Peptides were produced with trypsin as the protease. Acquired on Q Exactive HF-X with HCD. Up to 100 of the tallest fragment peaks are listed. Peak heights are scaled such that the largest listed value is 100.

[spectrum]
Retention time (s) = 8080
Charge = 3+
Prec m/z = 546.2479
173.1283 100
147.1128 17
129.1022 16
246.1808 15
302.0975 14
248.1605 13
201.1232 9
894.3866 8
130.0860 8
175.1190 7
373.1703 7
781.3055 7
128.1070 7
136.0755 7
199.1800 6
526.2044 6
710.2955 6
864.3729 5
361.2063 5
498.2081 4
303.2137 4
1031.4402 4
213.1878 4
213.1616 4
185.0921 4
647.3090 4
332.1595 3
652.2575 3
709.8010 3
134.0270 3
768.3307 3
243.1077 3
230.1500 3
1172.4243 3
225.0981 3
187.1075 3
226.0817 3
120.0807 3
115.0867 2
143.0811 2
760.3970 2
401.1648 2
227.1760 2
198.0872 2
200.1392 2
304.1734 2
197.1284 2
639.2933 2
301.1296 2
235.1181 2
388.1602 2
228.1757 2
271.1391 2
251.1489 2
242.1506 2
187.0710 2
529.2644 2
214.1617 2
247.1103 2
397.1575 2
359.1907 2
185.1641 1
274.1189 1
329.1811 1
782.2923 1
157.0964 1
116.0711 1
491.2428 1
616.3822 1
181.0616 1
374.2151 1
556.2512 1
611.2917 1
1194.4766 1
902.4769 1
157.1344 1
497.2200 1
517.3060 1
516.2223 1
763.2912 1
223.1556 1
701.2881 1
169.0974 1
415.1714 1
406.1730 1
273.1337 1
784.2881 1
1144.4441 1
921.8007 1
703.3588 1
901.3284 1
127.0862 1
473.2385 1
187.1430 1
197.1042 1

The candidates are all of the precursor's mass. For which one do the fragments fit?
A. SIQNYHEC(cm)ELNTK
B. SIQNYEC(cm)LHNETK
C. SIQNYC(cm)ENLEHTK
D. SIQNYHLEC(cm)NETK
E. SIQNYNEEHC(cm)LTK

It's D: SIQNYHLEC(cm)NETK.

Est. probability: 99%
Identified fragments:
| m/z | ion |
|---|---|
| 147.1128 | y1 |
| 248.1605 | y2 |
| 491.2428 | y4 |
| 652.2575 | y5 |
| 781.3055 | y6 |
| 894.3866 | y7 |
| 1031.4402 | y8 |
| 516.2223 | y8^2 |
| 201.1232 | b2 |
| 329.1811 | b3 |
| 129.1022 | y1-18 |
| 130.0860 | y1-17 |
| 230.1500 | y2-18 |
| 116.0711 | y2-17^2 |
| 359.1907 | y3-18 |
| 473.2385 | y4-18 |
| 763.2912 | y6-18 |
| 709.8010 | y11-18^2 |
| 710.2955 | y11-17^2 |
| 173.1283 | a2 |
| 223.1556 | internal-HL-28 |
| 242.1506 | internal-IQ |
| 243.1077 | internal-QN |
| 251.1489 | internal-HL |
| 273.1337 | internal-YH-28 |
| 301.1296 | internal-YH |
| 406.1730 | internal-QNY |
| 415.1714 | internal-NYH |
| 136.0755 | Y immonium |